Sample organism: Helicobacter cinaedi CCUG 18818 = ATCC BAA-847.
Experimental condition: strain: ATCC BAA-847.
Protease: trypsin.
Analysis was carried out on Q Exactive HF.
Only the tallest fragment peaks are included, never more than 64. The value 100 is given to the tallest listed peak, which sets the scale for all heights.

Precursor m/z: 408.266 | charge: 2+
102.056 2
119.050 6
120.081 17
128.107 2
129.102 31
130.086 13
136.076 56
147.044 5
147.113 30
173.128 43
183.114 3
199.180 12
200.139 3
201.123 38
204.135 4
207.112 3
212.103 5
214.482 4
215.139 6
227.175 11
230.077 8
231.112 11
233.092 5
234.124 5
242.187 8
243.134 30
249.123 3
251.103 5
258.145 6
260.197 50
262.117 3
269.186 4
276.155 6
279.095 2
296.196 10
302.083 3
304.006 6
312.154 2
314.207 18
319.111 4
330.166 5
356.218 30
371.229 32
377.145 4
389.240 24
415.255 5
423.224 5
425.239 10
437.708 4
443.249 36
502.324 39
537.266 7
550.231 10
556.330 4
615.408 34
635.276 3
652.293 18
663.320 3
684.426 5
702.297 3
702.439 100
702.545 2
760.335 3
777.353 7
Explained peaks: 102.056 E immonium; 129.102 y1-H2O+; 130.086 y1-NH3+; 147.113 y1+; 173.128 a2+; 183.114 b2-H2O+; 199.180 int(II-CO); 201.123 b2+; 215.139 int(IE-CO); 227.175 int(II); 242.187 y2-H2O+; 243.134 int(IE); 260.197 y2+; 296.196 b3-H2O+; 314.207 b3+; 356.218 int(IIE); 371.229 y3-H2O+; 389.240 y3+; 443.249 int(SIIE); 502.324 y4+; 556.330 b5+; 615.408 y5+; 684.426 y6-H2O+; 702.439 y6+
Putative peptide: ISIIELK (confidence 0.99)
Modifications: none | Formula: C38H70N8O11 | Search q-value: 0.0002 | Protein: Chromosomal replication initiator protein DnaA (dnaA, A0ABN0B9I6) | Location: 274-280 | Taxon: Helicobacter cinaedi | Neutral mass: 814.517 Da